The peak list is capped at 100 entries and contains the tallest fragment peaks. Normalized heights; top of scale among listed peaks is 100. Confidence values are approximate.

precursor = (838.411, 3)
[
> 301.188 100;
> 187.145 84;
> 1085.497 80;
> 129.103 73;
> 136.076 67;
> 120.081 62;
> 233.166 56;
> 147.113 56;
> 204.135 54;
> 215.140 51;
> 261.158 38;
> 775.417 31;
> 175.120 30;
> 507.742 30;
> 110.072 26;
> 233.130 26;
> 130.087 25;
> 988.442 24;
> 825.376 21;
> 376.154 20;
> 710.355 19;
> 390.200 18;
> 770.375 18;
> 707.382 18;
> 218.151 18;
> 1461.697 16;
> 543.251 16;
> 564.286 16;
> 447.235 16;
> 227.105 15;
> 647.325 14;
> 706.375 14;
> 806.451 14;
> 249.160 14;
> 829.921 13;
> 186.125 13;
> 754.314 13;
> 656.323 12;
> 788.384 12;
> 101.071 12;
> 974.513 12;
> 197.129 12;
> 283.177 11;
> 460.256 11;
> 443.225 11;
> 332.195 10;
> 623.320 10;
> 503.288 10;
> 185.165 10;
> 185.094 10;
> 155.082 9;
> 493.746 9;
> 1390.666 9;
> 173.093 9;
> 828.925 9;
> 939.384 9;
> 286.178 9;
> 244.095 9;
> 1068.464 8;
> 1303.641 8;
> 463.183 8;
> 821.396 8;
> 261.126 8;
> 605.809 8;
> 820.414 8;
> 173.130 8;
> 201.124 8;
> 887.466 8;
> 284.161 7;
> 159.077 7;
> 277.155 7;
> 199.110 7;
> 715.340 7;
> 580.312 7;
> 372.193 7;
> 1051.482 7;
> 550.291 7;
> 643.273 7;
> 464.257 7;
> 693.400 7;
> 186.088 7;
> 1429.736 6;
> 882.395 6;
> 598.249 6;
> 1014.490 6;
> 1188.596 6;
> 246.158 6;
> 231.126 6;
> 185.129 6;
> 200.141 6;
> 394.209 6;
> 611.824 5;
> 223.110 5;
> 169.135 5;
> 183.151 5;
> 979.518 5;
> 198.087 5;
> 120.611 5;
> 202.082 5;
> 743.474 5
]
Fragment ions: 147.113 = y1 | 218.151 = y2 | 332.195 = y3 | 460.256 = y4 | 623.320 = y5 | 710.355 = y6 | 825.376 = y7 | 988.442 = y8 | 1085.497 = y9 | 543.251 = y9^2 | 261.158 = b2 | 788.384 = b6 | 443.225 = b7^2 | 1014.490 = b8 | 507.742 = b8^2 | 564.286 = b9^2 | 129.103 = y1-H2O | 130.087 = y1-NH3 | 200.141 = y2-H2O | 201.124 = y2-NH3 | 1068.464 = y9-NH3 | 770.375 = b6-H2O | 605.809 = b10-H2O^2 | 656.323 = b11-H2O^2 | 233.166 = a2 | 376.154 = internal IM(+15.99)D | 463.183 = internal PYDS | 754.314 = internal PYDSYQ | 101.071 = immonium Q | 110.072 = immonium H | 120.081 = immonium F | 136.076 = immonium Y
Rank 1: FIM(+15.99)DKHPEITTVPYDSYQNAK (confidence 99%)
PTMs: oxidation on M3 | Chemical formula: C113H169N27O36S | Calculated monoisotopic mass: 2512.1944 Da | Bonds covered: 14 of 20 | Measured neutral mass: 2512.211 Da | Order not shown by the fragments: F1-I2, M3-H6, T10-V12

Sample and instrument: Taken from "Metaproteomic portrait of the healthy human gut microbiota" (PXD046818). Experimental condition: organism: human gut metagenome; material: feces; clinical group: healthy. Digest: trypsin. The instrument in this experiment was orbitrap; ions were fragmented by HCD.